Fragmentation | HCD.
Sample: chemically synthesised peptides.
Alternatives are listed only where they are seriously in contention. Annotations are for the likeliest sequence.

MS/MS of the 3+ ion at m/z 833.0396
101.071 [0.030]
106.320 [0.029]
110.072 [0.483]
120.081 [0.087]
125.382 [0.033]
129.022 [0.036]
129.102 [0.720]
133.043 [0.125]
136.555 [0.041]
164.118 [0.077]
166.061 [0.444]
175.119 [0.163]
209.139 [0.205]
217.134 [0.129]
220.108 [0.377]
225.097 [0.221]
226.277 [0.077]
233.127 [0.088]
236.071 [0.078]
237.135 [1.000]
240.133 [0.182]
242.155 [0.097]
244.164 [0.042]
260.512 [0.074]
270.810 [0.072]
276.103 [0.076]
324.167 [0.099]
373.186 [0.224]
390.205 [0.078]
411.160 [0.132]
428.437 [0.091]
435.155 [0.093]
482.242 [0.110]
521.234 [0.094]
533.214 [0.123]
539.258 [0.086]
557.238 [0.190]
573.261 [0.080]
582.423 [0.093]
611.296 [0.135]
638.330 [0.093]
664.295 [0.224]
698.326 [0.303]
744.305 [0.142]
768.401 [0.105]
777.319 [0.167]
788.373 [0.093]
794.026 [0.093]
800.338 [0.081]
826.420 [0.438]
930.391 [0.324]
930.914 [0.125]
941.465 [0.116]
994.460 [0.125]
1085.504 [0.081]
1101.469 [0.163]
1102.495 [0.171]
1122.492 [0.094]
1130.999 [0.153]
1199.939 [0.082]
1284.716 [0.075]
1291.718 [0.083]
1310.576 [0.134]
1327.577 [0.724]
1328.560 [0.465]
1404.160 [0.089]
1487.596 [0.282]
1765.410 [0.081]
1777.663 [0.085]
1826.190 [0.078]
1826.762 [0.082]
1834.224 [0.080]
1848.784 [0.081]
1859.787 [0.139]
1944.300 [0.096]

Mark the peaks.
immonium Q at 101.071, immonium H at 110.072, immonium F at 120.081, immonium C(cam) at 133.043, y1 at 175.119, a2 at 209.139, internal HS at 225.097, b2 at 237.135, b3 at 324.167, internal PFQ at 373.186, internal HSGE at 411.160, internal PFQC(cam) at 533.214, y4 at 611.296, b6 at 638.330, y10++ at 664.295, y5 at 698.326, y11++ at 744.305, y6 at 826.420, y14++ at 930.391, y7 at 941.465, y15++ at 994.460, y8 at 1101.469, y18-NH3++ at 1122.492, y18++ at 1130.999, y10-NH3 at 1310.576, y10 at 1327.577, y11 at 1487.596, y14 at 1859.787

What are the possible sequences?
1. VHSGEKPFQC(cam)PEC(cam)DKSYC(cam)IR, near certain, 99%

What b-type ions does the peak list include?
b2, b3 and b6.

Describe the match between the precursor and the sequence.
m/z (calc) = 833.0401; error = -0.6 ppm.

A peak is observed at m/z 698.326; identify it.
The ion y5 accounts for m/z 698.326: the last 5 residues (SYCIR), charge 1+.